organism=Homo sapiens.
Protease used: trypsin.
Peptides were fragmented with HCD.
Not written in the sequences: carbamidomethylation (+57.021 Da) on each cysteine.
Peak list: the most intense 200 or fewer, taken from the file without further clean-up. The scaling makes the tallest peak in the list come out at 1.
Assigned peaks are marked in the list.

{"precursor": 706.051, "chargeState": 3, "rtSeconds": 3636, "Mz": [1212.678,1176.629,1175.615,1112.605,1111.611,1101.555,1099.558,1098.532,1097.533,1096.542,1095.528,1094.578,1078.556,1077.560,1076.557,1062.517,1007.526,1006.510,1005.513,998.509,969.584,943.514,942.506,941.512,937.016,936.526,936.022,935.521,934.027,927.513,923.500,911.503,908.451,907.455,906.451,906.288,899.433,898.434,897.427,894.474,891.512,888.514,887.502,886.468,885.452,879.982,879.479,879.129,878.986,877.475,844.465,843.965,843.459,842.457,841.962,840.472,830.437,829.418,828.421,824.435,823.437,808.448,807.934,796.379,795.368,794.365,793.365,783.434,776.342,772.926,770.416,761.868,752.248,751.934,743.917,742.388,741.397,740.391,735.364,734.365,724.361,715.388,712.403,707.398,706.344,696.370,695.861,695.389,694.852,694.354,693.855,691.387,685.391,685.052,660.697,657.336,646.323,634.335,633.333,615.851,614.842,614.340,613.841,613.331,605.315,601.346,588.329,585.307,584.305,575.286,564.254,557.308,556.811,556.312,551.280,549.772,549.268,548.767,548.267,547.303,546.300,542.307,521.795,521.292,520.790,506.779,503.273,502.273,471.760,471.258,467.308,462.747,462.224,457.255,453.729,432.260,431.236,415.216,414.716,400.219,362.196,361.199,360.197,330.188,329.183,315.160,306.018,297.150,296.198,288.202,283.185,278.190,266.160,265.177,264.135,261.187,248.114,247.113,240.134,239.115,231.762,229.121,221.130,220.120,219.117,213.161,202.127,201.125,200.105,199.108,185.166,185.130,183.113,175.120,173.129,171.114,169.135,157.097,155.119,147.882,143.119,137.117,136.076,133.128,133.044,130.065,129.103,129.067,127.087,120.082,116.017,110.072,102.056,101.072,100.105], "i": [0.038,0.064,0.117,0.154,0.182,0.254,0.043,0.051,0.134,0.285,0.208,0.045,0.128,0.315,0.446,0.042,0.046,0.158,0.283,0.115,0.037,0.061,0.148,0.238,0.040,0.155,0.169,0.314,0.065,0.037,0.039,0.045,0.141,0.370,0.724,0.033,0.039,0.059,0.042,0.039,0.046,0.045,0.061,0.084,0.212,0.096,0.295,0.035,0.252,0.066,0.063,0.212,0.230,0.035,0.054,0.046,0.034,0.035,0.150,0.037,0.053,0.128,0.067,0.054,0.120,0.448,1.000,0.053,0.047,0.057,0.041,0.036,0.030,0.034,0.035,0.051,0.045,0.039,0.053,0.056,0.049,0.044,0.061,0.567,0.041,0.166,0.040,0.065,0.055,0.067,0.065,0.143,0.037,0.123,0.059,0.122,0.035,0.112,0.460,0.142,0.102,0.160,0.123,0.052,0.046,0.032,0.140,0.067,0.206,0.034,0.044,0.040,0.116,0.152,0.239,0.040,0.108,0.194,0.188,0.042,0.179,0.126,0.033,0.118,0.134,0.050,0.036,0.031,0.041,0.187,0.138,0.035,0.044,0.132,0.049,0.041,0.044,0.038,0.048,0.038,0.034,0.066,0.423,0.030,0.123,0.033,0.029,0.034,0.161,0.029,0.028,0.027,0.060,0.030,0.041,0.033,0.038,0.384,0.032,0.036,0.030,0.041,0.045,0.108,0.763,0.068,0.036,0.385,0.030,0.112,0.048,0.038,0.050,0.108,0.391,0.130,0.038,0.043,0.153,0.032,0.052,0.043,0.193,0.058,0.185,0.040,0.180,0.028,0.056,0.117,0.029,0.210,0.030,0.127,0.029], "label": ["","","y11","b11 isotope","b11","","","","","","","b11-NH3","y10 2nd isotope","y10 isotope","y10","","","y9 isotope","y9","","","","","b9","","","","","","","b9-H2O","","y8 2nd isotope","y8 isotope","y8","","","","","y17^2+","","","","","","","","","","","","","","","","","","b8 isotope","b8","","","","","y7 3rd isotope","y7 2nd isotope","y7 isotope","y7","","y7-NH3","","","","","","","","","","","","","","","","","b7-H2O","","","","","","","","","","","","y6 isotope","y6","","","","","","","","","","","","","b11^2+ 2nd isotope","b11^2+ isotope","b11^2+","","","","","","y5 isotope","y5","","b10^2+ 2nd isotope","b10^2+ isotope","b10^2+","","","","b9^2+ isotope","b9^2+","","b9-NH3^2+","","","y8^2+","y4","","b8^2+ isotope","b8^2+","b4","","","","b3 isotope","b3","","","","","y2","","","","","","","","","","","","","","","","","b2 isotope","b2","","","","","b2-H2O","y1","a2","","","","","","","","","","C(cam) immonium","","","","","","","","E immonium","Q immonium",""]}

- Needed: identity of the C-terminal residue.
  Arginine [R].

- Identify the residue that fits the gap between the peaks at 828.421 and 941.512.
  Gap: 113.091 | Match: leucine or isoleucine (L/I) | Residue mass: 113.084

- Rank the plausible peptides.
  TVQAGKENLVAVLCSNGSIR
Confidence: firm
Competing matches: nothing close

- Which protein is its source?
  WD repeat-containing protein 89 (WDR89, Q96FK6), residues 34 to 53.

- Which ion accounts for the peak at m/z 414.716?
  m/z 414.716 is due to b8^2+, that is, the first 8 residues (TVQAGKEN), charge 2+.